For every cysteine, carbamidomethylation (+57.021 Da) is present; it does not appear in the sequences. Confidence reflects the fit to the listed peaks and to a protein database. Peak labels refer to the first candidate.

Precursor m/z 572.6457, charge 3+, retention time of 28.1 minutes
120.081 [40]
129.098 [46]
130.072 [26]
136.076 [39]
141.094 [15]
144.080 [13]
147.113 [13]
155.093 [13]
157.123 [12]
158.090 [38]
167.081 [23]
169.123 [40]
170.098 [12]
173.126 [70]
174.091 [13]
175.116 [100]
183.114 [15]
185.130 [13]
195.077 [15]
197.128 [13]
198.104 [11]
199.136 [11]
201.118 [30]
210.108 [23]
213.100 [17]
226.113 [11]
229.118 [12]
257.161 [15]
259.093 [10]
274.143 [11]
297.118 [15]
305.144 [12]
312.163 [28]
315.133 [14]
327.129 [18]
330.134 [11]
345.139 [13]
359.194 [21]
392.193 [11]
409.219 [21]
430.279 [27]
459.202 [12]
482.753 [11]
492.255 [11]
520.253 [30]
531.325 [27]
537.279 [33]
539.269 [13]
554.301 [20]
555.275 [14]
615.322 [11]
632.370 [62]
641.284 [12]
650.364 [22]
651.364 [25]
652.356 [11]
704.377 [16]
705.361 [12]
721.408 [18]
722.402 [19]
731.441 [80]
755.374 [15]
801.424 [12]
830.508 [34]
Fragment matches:
- y1 +R, 175.116
- y4 +GVV, 430.279
- y5 +T, 531.325
- y6 +T, 632.370
- y7 +V, 731.441
- y8 +V, 830.508
- b4, 459.202
- y1-NH3, 158.090
- y2-NH3, 257.161
- b2-H2O, 183.114
- b6-H2O, 641.284
- a2, 173.126
- internal VTTG, 359.194
Matches:
- TVEEAENIVVTTGVVR	90%
Formula: C73H126N20O27; Calculated mass: 1714.9101 Da; Mass error: +3.0 ppm; Matched intensity: 36%; Source protein: Gamma-synuclein (Sncg, Q9Z0F7); Taxon: Mus musculus; Neutral mass: 1714.915 Da

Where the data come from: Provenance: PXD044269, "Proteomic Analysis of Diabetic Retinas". The sample originates from Mus musculus. Recorded for this sample: strain: C57BL/6J; material: retina; extract: global proteome (no glycan enrichment). Protein digestion was performed with trypsin. Spectrometer: LTQ Orbitrap Velos.